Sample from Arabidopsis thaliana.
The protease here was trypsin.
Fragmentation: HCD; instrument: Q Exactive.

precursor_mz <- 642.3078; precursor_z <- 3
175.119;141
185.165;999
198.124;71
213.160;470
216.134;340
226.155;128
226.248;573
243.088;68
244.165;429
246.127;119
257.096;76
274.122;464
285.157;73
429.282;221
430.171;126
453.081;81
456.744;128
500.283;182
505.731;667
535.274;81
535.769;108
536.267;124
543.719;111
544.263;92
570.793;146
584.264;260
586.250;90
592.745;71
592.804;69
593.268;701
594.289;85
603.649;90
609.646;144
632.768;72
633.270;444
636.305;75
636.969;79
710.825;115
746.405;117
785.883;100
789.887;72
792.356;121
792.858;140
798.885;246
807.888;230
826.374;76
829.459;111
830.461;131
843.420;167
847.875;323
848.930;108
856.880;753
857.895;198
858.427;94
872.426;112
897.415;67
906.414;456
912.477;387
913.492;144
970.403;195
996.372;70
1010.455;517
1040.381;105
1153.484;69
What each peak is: [(429.282, "y4"), (826.374, "y7"), (710.825, "y12(2+)"), (792.356, "y13(2+)"), (856.880, "y14(2+)"), (906.414, "y15(2+)"), (213.160, "b2"), (1153.484, "y10-NH3"), (807.888, "y14-H3PO4(2+)"), (847.875, "y14-H2O(2+)"), (897.415, "y15-H2O(2+)"), (185.165, "a2"), (609.646, "precursor-H3PO4(3+)"), (636.305, "precursor-H2O(3+)"), (430.171, "internal EYH"), (792.858, "y13(2+) M+1")]
Peptide call: IVEYHIQESETS[+79.9663]PGKK
Confidence in the match: 45%
Close rivals: IVEYHIQES[+79.9663]ETSPGKK 40%
Source protein: Nuclear transport factor 2 (NTF2) family protein (MUK11.15, Q9FMC7) | Species: Arabidopsis thaliana | Precursor neutral mass: 1923.902 Da